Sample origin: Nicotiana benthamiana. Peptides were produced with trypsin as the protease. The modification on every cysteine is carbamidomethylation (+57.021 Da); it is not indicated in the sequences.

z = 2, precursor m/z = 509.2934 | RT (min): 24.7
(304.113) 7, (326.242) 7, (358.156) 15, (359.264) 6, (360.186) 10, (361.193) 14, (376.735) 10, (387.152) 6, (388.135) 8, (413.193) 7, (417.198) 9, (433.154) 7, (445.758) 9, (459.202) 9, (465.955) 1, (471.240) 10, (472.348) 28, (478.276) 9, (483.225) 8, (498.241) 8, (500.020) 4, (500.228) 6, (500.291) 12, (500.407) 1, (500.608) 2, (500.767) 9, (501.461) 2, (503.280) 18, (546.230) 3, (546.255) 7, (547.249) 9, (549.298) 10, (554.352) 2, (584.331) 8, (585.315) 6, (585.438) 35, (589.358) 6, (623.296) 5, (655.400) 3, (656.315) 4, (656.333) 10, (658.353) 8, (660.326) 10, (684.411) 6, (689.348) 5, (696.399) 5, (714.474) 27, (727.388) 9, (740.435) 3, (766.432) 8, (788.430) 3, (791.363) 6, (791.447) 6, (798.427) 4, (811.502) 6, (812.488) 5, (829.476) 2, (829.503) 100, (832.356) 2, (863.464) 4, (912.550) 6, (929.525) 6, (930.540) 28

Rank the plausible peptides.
{"STDEILLVK": "99%"}

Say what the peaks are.
304.113 [b3] | 326.242 [int. LLV] | 359.264 [y3] | 433.154 [b4] | 471.240 [int. DEIL] | 472.348 [y4] | 500.291 [prec-H2O 2+] | 546.230 [b5] | 585.438 [y5] | 714.474 [y6] | 811.502 [y7-H2O] | 812.488 [y7-NH3] | 829.503 [y7] | 912.550 [y8-H2O] | 930.540 [y8]

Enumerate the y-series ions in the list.
y3, y4, y5, y6, y7 and y8.

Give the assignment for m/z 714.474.
m/z 714.474: y6, the last 6 residues (EILLVK), charge 1+.

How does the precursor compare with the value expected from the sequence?
Against the calculated m/z of 509.2950, the error is -3.1 ppm.

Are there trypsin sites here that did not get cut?
Missed cleavages: none.